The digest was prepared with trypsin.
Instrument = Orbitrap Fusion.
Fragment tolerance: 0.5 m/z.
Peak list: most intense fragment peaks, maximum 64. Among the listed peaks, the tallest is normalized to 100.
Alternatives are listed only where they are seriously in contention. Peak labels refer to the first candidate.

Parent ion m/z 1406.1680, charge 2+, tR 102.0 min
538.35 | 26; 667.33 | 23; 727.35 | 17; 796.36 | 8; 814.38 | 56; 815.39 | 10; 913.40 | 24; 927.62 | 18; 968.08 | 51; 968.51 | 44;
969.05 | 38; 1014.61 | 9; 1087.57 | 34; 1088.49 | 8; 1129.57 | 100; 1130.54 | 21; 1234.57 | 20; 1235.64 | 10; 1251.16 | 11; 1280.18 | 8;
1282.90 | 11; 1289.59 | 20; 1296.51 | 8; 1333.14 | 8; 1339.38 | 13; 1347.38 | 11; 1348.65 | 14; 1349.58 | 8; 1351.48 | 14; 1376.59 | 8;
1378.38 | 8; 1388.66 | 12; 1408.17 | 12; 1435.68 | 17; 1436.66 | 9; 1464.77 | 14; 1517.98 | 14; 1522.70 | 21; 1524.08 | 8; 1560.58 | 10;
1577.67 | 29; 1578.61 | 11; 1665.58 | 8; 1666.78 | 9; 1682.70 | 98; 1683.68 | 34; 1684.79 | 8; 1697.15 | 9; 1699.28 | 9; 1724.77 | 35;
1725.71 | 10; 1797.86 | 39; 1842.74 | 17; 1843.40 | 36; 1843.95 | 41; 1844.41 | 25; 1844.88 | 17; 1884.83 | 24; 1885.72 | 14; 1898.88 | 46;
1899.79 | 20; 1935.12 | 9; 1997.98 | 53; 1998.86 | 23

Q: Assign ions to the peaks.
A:
m/z 538.35: y2
m/z 667.33: y3
m/z 927.62: y5
m/z 1087.57: y6
m/z 1234.57: y7
m/z 1348.65: y8
m/z 1435.68: y9
m/z 1522.70: y10
m/z 1682.70: y11
m/z 1797.86: y12
m/z 1898.88: y13
m/z 1997.98: y14
m/z 727.35: b4
m/z 913.40: b6
m/z 1014.61: b7
m/z 1129.57: b8
m/z 1289.59: b9
m/z 1376.59: b10
m/z 1577.67: b12
m/z 1724.77: b13
m/z 1884.83: b14
m/z 796.36: b5-H2O
m/z 1560.58: b12-NH3
m/z 814.38: b5 or y4
m/z 1088.49: y6 isotope
m/z 1130.54: b8 isotope
m/z 1235.64: y7 isotope
m/z 1349.58: y8 isotope
m/z 1436.66: y9 isotope
m/z 1578.61: b12 isotope
m/z 1683.68: y11 isotope
m/z 1725.71: b13 isotope
m/z 1885.72: b14 isotope
m/z 1899.79: y13 isotope
m/z 1998.86: y14 isotope

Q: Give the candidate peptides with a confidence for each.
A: [+304.2071]-MFGSSVTDC[+57.0215]SSNFC[+57.0215]LFESK[+304.2071]
Certainty: 0.99

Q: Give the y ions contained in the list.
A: y2, y3, y5, y6, y7, y8, y9, y10, y11, y12, y13 and y14.

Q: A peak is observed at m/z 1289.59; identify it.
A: That peak, m/z 1289.59, is b9: the first 9 residues (MFGSSVTDC), charge 1+.

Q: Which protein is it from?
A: Serotransferrin (TF, F7DHR8), residues 626 to 644; number of other genes with the same peptide: 1.

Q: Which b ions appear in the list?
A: b4, b6, b7, b8, b9, b10, b12, b13 and b14.